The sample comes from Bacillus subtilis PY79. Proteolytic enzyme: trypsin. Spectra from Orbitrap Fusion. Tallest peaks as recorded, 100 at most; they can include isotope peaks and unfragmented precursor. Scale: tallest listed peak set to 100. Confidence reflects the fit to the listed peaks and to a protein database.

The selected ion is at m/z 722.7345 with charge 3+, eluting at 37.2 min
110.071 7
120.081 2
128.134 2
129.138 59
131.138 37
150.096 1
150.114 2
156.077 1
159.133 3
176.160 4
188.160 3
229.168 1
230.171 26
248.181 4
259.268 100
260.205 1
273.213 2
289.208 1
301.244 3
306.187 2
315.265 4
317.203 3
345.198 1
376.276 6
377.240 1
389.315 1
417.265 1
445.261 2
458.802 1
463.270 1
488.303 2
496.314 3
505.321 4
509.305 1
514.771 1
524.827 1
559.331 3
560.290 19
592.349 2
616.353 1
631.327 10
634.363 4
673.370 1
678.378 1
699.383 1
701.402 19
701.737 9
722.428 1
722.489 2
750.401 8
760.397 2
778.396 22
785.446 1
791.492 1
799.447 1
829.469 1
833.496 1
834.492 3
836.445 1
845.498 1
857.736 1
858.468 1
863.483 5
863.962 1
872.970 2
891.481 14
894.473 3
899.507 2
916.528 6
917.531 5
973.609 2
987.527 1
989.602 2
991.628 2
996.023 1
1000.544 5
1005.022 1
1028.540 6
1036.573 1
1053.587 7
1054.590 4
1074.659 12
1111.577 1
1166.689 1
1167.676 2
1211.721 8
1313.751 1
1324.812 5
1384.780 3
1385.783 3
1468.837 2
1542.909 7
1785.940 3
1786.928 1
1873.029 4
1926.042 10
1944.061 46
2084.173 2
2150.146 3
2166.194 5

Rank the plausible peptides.
(+229.16)-SQDAFLHM(+15.99)K(+229.16)EEK(+229.16) - 99%

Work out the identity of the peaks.
376.276 [y1]; 505.321 [y2]; 634.363 [y3]; 991.628 [y4]; 496.314 [y4++]; 317.203 [b1]; 445.261 [b2]; 560.290 [b3]; 631.327 [b4]; 778.396 [b5]; 891.481 [b6]; 1028.540 [b7]; 514.771 [b7++]; 616.353 [y3-H2O]; 973.609 [y4-H2O]; 1074.659 [y5-CH4SO]; 1211.721 [y6-CH4SO]; 1324.812 [y7-CH4SO]; 1542.909 [y9-CH4SO]; 1111.577 [b8-CH4SO]; 1468.837 [b9-CH4SO]; 289.208 [a1]; 417.265 [a2]; 750.401 [a5]; 863.483 [a6]; 1000.544 [a7]; 701.402 [prec-CH4SO+++]; 2166.194 [prec]; 110.071 [imm H]; 120.081 [imm F]; 230.171 [tag ion]; 128.134 [reporter]; 129.138 [reporter]; 131.138 [reporter]; 701.737 [prec-CH4SO+++ 13C]

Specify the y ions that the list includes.
y1, y2, y3 and y4.

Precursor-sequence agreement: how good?
The computed m/z is 722.7326; the error is therefore +2.6 ppm.